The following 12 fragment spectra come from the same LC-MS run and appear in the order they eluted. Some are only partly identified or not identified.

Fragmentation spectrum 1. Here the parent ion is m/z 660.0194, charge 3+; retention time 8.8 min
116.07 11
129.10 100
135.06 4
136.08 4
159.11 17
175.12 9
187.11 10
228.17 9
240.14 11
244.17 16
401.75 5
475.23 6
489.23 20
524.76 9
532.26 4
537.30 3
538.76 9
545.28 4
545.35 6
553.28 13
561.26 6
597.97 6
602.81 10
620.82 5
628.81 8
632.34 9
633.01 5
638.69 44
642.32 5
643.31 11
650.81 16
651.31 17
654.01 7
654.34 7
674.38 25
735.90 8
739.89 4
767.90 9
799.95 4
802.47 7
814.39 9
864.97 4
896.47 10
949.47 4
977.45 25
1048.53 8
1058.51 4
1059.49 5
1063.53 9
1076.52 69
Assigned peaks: 175.12 y1, 545.35 y5, 674.38 y6, 802.47 y7, 401.75 y7++, 537.30 y10++, 767.90 y14++, 896.47 y16++, 187.11 b2, 735.90 y14-CH4SO++, 159.11 a2, 638.69 precursor-CH4SO+++, 654.01 precursor-H2O+++, 654.34 precursor-NH3+++
Best match: SVEKGKM[+15.9949]EAAEKEAVLSR
Posterior probability: 90%
Modified residues: oxidation on M7 | Precursor error: +8.2 ppm | Bonds covered: 7 of 17
Likely also present: KQHEGYAYVKP, charge 2, m/z 660.34; its peaks: 116.07 y1, 244.17 y2, 814.39 b7, 977.45 b8, 1063.53 y9, 1076.52 b9

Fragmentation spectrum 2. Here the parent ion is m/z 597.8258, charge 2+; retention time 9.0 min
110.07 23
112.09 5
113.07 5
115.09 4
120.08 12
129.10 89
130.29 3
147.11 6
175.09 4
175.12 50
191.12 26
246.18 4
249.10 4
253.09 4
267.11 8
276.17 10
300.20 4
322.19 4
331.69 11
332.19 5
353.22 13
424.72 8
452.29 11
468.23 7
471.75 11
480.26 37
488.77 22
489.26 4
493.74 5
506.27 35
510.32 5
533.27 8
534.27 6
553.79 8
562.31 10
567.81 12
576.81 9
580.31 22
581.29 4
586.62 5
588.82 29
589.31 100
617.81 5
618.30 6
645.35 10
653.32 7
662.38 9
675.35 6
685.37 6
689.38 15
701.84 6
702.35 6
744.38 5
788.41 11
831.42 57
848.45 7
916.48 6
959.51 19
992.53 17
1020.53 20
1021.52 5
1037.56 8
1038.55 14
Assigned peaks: 175.12 y1, 322.19 y2, 506.27 y4, 662.38 y5, 331.69 y5++, 848.45 y7, 424.72 y7++, 488.77 y8++, 562.31 y9++, 533.27 b5, 689.38 b6, 1020.53 b9, 645.35 y5-NH3, 831.42 y7-NH3, 959.51 y8-NH3, 480.26 y8-NH3++, 553.79 y9-NH3++, 191.12 a2, 992.53 a9, 588.82 precursor-H2O++, 589.31 precursor-NH3++, 276.17 int FK, 112.09 imm R-NH3, 120.08 imm F
Best match: AFKGERPSFR
Posterior probability: 99%
Modified residues: none | Precursor error: +5.4 ppm | Bonds covered: 7 of 9

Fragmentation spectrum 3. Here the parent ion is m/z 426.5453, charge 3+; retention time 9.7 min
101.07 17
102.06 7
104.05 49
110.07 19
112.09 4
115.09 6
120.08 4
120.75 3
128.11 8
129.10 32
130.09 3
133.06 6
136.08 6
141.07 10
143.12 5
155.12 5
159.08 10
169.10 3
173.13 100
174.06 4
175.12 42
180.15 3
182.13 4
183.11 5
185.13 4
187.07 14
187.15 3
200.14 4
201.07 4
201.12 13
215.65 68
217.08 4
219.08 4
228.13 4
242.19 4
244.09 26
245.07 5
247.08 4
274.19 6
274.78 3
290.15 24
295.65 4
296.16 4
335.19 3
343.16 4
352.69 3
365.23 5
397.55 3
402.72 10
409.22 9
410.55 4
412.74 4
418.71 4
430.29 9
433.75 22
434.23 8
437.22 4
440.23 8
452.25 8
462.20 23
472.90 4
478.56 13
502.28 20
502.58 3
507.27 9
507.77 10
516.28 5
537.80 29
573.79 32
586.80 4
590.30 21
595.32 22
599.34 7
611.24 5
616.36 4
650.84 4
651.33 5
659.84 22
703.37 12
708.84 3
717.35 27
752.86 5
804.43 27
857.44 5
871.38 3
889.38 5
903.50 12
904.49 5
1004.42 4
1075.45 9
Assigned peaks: 175.12 y1, 290.15 y2, 462.20 y4, 590.30 y5, 295.65 y5++, 703.37 y6, 804.43 y7, 402.72 y7++, 903.50 y8, 452.25 y8++, 516.28 y9++, 573.79 y10++, 247.08 b2, 507.27 y9-H2O++, 507.77 y9-NH3++, 219.08 a2, 343.16 int DQV, 101.07 imm Q, 104.05 imm M, 112.09 imm R-NH3
Best match: MDQVTLKGDDR
Posterior probability: 99%
Modified residues: none | Precursor error: +4.6 ppm | Bonds covered: 9 of 10

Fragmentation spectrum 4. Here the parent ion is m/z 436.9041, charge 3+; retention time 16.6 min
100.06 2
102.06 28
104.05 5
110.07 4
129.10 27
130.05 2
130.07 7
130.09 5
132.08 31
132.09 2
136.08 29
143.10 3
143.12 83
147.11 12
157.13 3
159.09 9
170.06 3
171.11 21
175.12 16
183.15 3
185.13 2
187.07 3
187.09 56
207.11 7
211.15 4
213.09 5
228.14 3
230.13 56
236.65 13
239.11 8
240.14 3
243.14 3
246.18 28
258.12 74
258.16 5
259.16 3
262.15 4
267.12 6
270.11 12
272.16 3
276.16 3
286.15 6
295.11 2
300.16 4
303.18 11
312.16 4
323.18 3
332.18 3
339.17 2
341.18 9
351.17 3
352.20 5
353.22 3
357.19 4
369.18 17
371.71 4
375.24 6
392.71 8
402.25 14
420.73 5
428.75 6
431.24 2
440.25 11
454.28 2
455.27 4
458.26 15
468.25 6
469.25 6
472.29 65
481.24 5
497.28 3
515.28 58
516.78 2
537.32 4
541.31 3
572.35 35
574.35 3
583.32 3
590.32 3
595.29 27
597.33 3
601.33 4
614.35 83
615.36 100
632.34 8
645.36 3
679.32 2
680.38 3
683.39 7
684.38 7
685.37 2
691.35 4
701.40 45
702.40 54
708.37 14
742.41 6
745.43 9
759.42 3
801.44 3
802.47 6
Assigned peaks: 175.12 y1, 262.15 y2, 375.24 y3, 472.29 y4, 236.65 y4++, 601.33 y5, 239.11 b2, 352.20 b3, 481.24 b4, 595.29 b5, 708.37 b6, 454.28 y4-H2O, 455.27 y4-NH3, 228.14 y4-NH3++, 583.32 y5-H2O, 680.38 a6, 102.06 imm E, 110.07 imm H
Best match: THLENLEPLSR
Posterior probability: 90%
Modified residues: none | Precursor error: +5.4 ppm | Bonds covered: 9 of 10

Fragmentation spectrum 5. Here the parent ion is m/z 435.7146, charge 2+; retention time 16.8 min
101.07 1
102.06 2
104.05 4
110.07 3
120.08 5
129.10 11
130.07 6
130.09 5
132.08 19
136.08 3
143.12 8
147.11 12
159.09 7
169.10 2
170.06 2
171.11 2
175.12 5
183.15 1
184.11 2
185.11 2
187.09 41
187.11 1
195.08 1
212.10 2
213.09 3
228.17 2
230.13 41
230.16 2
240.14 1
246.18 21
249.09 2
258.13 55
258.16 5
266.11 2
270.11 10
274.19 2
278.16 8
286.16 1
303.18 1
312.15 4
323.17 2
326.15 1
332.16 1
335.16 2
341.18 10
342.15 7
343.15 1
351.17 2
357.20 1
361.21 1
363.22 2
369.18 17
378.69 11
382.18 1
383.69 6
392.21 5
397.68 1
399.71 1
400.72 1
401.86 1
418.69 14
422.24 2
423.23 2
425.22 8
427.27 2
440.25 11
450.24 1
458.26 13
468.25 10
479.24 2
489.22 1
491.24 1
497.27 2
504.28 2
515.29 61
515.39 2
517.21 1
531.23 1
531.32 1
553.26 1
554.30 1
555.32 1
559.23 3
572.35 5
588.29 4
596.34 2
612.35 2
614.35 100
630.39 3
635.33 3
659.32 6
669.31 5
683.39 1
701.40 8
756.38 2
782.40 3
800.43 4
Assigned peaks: 147.11 y1, 278.16 y2, 425.22 y3, 588.29 y4, 659.32 y5, 756.38 y6, 378.69 y6++, 212.10 b2, 129.10 y1-H2O, 130.09 y1-NH3, 195.08 b2-NH3, 266.11 b3-NH3, 184.11 a2, 104.05 imm M, 120.08 imm F, 136.08 imm Y
Best match: NPAYFMK
Posterior probability: 90%
Modified residues: none | Precursor error: +4.7 ppm | Bonds covered: 6 of 6
Likely also present: AWVGPDVK, charge 2, m/z 436.24; its peaks: 246.18 y2, 258.13 b2, 357.20 b3, 361.21 y3, 458.26 y4, 515.29 y5, 614.35 y6, 800.43 y7

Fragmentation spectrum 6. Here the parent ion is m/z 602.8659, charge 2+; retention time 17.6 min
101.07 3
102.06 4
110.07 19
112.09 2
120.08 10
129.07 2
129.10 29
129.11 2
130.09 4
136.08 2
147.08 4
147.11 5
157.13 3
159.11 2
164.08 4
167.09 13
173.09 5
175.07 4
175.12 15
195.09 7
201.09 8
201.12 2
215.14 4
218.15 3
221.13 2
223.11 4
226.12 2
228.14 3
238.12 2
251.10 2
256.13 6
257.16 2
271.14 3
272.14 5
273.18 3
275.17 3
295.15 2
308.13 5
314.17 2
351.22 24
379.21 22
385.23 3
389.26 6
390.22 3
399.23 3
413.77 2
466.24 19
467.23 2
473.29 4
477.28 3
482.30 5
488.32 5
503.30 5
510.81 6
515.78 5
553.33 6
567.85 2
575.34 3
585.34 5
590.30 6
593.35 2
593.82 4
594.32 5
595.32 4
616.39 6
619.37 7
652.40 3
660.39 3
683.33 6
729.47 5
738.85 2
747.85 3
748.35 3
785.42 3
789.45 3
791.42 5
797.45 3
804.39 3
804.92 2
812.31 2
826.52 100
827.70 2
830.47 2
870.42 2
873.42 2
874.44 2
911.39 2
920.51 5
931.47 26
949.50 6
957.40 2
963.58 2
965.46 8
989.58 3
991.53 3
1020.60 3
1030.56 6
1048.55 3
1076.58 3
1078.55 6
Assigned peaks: 175.12 y1, 390.22 y4, 503.30 y5, 616.39 y6, 729.47 y7, 826.52 y8, 413.77 y8++, 963.58 y9, 482.30 y9++, 1020.60 y10, 510.81 y10++, 379.21 b4, 473.29 y9-H2O++, 157.13 a2, 351.22 a4, 110.07 imm H, 112.09 imm R-NH3, 129.11 imm R
Best match: ALGHPILLGASR
Posterior probability: 99%
Modified residues: none | Precursor error: +7.0 ppm | Bonds covered: 8 of 11
Likely also present: AEIEGEMGDSHVGLHAR, charge 3, m/z 603.29; its peaks: 201.09 b2, 314.17 b3, 553.33 y5, 652.40 y6, 789.45 y7

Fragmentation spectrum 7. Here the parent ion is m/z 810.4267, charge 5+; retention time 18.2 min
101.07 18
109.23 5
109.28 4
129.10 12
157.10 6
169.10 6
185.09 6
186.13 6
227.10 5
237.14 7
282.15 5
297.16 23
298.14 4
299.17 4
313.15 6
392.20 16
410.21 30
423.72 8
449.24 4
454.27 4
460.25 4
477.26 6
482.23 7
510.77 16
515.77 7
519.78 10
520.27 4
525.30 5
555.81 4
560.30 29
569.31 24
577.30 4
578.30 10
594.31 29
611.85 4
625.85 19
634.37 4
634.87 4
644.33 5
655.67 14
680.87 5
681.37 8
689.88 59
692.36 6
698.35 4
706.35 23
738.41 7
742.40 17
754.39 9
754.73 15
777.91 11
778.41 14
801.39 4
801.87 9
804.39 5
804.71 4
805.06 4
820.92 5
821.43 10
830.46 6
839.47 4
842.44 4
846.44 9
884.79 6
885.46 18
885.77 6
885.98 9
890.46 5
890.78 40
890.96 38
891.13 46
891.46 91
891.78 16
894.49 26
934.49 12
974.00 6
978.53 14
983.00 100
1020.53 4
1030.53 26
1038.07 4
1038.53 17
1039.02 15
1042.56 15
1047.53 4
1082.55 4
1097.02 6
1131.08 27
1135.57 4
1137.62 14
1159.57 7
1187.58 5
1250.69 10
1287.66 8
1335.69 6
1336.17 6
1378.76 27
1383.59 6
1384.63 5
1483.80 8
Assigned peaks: 449.24 y5, 577.30 y6, 846.44 y9, 423.72 y9++, 1030.53 y11, 515.77 y11++, 1159.57 y12, 1287.66 y13, 644.33 y13++, 1483.80 y15, 742.40 y15++, 777.91 y16++, 842.44 y17++, 890.96 y18++, 594.31 y18+++, 934.49 y19++, 983.00 y20++, 655.67 y20+++, 698.35 y21+++, 1082.55 y22++, 1131.08 y23++, 754.39 y23+++, 1335.69 y27++, 890.78 y27+++, 477.26 b4, 1038.53 b9, 519.78 b9++, 1137.62 b10, 569.31 b10++, 1250.69 b11, 625.85 b11++, 1378.76 b12, 689.88 b12++, 738.41 b13++, 830.46 b15++, 894.49 b16++, 978.53 b18++, 1042.56 b19++, 129.10 y1-H2O, 186.13 y2-H2O, 974.00 y20-H2O++, 460.25 b8-H2O++, 1020.53 b9-H2O, 510.77 b9-H2O++, 560.30 b10-H2O++, 680.87 b12-H2O++, 681.37 b12-NH3++, 778.41 b14-NH3++, 885.46 b16-H2O++, 885.98 b16-NH3++, 157.10 int PS-CO, 169.10 int PA, 185.09 int PS, 227.10 int PE, 282.15 int PPS, 297.16 int QPA, 313.15 int PSQ, 410.21 int QPPS, 454.27 int PVKE, 482.23 int PSPEA, 578.30 int PPSQPA, 101.07 imm Q, 754.73 y23+++ 13C
Best match: KNPHPVTYTVIQPPSQPAQPSPEAPVKEPSPTAQASSGK
Posterior probability: 99%
Modified residues: none | Precursor error: +6.7 ppm | Bonds covered: 22 of 38

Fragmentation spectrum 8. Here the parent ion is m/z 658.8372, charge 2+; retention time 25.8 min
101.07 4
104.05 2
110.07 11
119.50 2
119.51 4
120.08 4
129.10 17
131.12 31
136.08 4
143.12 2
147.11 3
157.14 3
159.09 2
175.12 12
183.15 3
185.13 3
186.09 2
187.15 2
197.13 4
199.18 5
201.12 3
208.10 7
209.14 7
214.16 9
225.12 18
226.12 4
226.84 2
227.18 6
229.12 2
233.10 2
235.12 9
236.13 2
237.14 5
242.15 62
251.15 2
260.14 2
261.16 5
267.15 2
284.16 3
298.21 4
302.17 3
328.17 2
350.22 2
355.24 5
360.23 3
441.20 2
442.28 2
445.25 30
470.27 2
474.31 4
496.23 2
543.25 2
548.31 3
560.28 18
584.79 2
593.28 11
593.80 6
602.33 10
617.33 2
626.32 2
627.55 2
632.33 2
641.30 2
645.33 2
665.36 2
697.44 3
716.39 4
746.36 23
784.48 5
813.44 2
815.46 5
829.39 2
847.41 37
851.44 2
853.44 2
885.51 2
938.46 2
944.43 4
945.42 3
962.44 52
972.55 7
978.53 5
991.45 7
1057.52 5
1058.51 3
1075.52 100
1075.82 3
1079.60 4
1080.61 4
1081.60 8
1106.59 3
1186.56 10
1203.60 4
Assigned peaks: 175.12 y1, 445.25 y4, 560.28 y5, 746.36 y6, 847.41 y7, 962.44 y8, 1075.52 y9, 242.15 b2, 355.24 b3, 543.25 y5-NH3, 829.39 y7-H2O, 944.43 y8-H2O, 945.42 y8-NH3, 1058.51 y9-NH3, 1186.56 y10-NH3, 593.28 y10-H2O++, 225.12 b2-NH3, 214.16 a2, 201.12 int LD-CO, 229.12 int LD, 101.07 imm Q, 159.09 imm W
Best match: LQLDTWDGNVR
Posterior probability: 99%
Modified residues: none | Precursor error: +5.9 ppm | Bonds covered: 7 of 10

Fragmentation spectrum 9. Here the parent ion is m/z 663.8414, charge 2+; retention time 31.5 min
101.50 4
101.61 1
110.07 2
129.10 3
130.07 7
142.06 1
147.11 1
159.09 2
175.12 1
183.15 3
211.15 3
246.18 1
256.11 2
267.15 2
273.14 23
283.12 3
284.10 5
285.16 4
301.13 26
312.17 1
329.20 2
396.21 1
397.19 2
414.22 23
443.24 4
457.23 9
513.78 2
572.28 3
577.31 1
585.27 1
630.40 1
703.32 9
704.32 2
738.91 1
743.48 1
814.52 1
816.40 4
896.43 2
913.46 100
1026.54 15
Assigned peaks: 175.12 y1, 329.20 y3, 443.24 y4, 572.28 y5, 703.32 y6, 816.40 y7, 913.46 y8, 457.23 y8++, 1026.54 y9, 513.78 y9++, 301.13 b2, 414.22 b3, 312.17 y3-NH3, 896.43 y8-NH3, 283.12 b2-H2O, 284.10 b2-NH3, 396.21 b3-H2O, 397.19 b3-NH3, 273.14 a2, 183.15 int LP-CO, 211.15 int LP, 585.27 int PIMEN, 159.09 imm W
Best match: NWLPIMENPGR
Posterior probability: 99%
Modified residues: none | Precursor error: +9.9 ppm | Bonds covered: 8 of 10

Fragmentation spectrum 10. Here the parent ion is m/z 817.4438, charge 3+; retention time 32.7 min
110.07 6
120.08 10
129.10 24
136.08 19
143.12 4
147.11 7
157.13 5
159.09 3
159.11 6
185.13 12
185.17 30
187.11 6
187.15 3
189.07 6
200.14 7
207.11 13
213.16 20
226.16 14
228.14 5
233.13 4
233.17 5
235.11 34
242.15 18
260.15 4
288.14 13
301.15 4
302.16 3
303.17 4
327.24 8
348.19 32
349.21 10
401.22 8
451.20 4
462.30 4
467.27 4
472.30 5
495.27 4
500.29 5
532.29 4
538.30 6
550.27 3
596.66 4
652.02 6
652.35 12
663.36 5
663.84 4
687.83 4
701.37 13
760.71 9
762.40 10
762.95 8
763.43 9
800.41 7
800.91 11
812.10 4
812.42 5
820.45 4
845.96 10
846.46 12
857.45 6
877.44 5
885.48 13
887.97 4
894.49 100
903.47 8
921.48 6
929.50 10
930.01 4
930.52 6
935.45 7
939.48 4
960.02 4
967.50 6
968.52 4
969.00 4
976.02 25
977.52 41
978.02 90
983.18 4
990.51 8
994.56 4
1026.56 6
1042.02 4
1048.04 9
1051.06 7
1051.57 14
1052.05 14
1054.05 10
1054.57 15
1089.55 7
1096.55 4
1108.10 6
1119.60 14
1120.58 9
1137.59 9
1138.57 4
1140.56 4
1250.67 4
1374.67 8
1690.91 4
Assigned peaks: 147.11 y1, 349.21 y3, 462.30 y4, 762.40 y7, 877.44 y8, 990.51 y9, 1137.59 y10, 1250.67 y11, 1690.91 y16, 845.96 y16++, 894.49 y17++, 976.02 y18++, 1054.05 y20++, 1119.60 y21++, 213.16 b2, 401.22 b4, 500.29 b5, 663.36 b6, 857.45 b8, 1051.57 b20++, 129.10 y1-H2O, 1120.58 y10-NH3, 885.48 y17-H2O++, 967.50 y18-NH3++, 185.17 a2, 472.30 a5, 288.14 int MGV, 451.20 int MGVY, 538.30 int PPSAGK, 120.08 imm F, 136.08 imm Y, 846.46 y16++ 13C
Best match: VIMGVYPPSAGKIFLDGQDITTK
Posterior probability: 99%
Modified residues: none | Precursor error: +6.9 ppm | Bonds covered: 15 of 22

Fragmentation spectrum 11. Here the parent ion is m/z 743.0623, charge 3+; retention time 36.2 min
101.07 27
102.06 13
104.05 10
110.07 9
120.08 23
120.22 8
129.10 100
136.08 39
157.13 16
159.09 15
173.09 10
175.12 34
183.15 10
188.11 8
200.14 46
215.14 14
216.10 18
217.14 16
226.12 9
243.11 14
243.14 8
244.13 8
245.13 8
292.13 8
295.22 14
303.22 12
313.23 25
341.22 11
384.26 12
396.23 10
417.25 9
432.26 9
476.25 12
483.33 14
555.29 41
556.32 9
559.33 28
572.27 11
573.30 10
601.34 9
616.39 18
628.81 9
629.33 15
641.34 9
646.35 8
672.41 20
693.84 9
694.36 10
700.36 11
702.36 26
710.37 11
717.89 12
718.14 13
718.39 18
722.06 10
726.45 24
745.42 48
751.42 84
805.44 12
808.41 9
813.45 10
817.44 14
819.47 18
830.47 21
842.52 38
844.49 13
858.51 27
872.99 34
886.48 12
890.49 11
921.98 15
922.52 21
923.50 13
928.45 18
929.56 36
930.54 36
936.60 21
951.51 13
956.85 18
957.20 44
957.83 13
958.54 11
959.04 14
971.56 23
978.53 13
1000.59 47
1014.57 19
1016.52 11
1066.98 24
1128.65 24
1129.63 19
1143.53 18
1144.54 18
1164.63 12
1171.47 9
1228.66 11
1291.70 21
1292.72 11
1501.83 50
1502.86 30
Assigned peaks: 175.12 y1, 417.25 y3, 559.33 y5, 672.41 y6, 842.52 y8, 971.56 y9, 215.14 b2, 601.34 b5, 928.45 b8, 1143.53 b10, 572.27 b10++, 628.81 b11++, 101.07 imm Q, 102.06 imm E, 1144.54 b10 13C
Best match: LTTREPDDSQLEVALAALER
Posterior probability: 90%
Modified residues: none | Precursor error: +7.1 ppm | Bonds covered: 10 of 19

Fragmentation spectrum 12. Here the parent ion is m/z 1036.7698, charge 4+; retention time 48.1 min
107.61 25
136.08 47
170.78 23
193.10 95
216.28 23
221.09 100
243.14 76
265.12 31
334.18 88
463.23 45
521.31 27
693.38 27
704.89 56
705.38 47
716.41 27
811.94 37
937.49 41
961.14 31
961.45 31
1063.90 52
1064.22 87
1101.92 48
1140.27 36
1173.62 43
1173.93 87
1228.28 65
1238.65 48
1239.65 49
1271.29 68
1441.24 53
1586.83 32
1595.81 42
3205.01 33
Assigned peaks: 521.31 y4, 693.38 y6, 937.49 y8, 1238.65 y11, 704.89 y13++, 811.94 y15++, 1173.62 y33+++, 221.09 b2, 334.18 b3, 463.23 b4, 961.45 b17++, 1595.81 b30-NH3++, 193.10 a2, 136.08 imm Y, 1239.65 y11 13C
Best match: GYLEYTDLPLVSHDFNGNQASSIVDGLSTIMLGDKM[+15.9949]VK
Posterior probability: 60%

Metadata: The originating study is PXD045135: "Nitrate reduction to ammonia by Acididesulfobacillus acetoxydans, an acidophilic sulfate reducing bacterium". Species of origin: Acididesulfobacillus acetoxydans. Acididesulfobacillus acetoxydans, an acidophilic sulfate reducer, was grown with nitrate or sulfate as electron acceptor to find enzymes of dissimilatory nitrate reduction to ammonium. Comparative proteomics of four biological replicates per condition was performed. Proteins were cut into peptides with trypsin. Instrument: Orbitrap Exploris 480; fragmentation: HCD.